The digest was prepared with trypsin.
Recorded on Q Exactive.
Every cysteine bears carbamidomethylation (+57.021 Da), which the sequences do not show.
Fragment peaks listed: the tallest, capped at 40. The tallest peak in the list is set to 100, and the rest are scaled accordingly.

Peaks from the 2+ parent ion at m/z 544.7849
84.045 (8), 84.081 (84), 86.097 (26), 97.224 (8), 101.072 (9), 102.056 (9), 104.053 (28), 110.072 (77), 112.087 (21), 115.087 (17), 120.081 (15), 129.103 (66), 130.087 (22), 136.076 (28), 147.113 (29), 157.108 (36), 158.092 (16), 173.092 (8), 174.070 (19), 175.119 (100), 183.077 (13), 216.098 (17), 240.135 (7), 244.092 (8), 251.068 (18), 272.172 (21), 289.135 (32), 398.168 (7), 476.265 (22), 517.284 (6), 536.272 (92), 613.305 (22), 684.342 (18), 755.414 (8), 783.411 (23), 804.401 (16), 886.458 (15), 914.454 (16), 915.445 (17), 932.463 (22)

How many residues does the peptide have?
Its length is 10 residues.

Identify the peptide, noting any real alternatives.
RQGAAEAVMR
Match probability: 0.99

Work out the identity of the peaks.
175.12: y1; 536.27: precursor-NH3++; 157.11: y1-H2O; 289.14: y2-NH3; 104.05: imm(M); 783.41: b8; 932.46: y9; 476.27: y4; 613.31: b6; 112.09: imm(R-NH3); 684.34: b7; 914.45: b9; 158.09: y1-NH3; 804.40: y8; 886.46: a9; 101.07: imm(Q); 102.06: imm(E); 755.41: a8; 84.05: imm(E-H2O)

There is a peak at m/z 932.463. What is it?
The peak at m/z 932.463 is y9: the last 9 residues (QGAAEAVMR), charge 1+.

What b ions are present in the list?
b6, b7, b8 and b9.

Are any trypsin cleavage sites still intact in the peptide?
1, namely after R1.